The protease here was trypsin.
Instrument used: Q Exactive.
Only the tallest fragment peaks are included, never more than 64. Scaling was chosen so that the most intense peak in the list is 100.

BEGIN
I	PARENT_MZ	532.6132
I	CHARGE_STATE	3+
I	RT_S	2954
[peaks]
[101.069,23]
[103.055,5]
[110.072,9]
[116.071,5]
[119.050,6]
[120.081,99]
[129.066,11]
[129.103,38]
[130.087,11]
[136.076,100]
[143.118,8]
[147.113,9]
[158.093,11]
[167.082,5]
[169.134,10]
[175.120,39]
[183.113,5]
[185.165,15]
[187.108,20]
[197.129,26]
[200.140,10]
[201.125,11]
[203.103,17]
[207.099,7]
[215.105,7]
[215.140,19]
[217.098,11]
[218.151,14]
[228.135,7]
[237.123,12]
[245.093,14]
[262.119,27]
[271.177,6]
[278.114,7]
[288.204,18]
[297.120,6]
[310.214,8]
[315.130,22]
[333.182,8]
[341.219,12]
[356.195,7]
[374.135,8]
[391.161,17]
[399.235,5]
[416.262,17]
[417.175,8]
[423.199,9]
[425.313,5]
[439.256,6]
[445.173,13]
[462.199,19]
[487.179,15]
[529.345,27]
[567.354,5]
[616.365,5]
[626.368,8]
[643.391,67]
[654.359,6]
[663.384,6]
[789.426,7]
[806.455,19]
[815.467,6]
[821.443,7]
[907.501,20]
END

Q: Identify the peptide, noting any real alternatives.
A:
1) FNEAVQTYNLQIR, 99%

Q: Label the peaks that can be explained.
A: y1 = 175.120, y2 = 288.204, y3 = 416.262, y4 = 529.345, y5 = 643.391, y6 = 806.455, y7 = 907.501, b2 = 262.119, b3 = 391.161, b4 = 462.199, y1-17 = 158.093, y2-17 = 271.177, y3-17 = 399.235, y5-17 = 626.368, y6-17 = 789.426, b2-17 = 245.093, b3-17 = 374.135, b4-17 = 445.173, internal-VQ-28 = 200.140, internal-VQ = 228.135, internal-YN = 278.114, internal-NEA-18 = 297.120, internal-NEA = 315.130, internal-NLQ = 356.195, immonium F = 120.081, immonium Y = 136.076

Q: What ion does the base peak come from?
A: Identity of m/z 136.076: immonium Y - the immonium ion of tyrosine.